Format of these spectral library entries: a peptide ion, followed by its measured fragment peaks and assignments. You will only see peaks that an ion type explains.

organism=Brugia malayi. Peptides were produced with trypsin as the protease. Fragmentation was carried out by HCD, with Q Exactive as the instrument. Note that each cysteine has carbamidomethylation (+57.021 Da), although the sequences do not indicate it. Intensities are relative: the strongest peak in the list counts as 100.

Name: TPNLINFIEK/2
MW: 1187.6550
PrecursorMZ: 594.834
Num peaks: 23
120.0806 100 immonium F
129.1020 82 y1-H2O
130.0860 57 y1-NH3
147.1124 59 y1
171.1123 45 a2
199.1072 44 b2
258.1441 48 y2-H2O
276.1545 23 y2
285.1544 13 a3
313.1497 17 b3
325.1859 33 internal PNL
341.2174 18 internal NLI
375.2013 29 internal INF
389.2380 15 y3
398.2389 12 a4
426.2336 17 b4
536.3049 12 y4
544.3096 39 y9++
586.3258 12 prec-NH3++
650.3482 34 y5
763.4324 40 y6
876.5184 20 y7
990.5587 27 y8
Assignment confidence: near certain

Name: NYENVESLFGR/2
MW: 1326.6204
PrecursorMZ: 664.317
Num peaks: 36
102.0550 13 immonium E
112.0868 7 immonium R-NH3
120.0806 47 immonium F
136.0753 100 immonium Y
158.0919 16 y1-NH3
173.1279 21 internal SL-CO
175.1185 25 y1
186.1229 13 internal NV-CO
201.1228 16 internal SL
205.0965 9 internal FG
214.1176 8 internal NV
215.1131 10 y2-NH3
226.0815 10 internal EN-H2O
229.1175 7 internal VE
232.1395 16 y2
244.0921 11 internal EN
250.1177 96 a2
261.0861 21 b2-NH3
265.1169 8 internal YE-CO
278.1124 31 b2
293.1122 7 internal YE
343.1590 7 internal ENV
362.1808 9 y3-NH3
379.2082 20 y3
390.1277 7 b3-NH3
407.1544 25 b3
492.2909 13 y4
579.3230 45 y5
620.2653 10 b5
690.3531 8 y6-H2O
708.3647 62 y6
807.4310 22 y7
904.4496 8 y8-NH3
921.4760 45 y8
1033.4983 6 y9-NH3
1050.5186 59 y9
Assignment confidence: near certain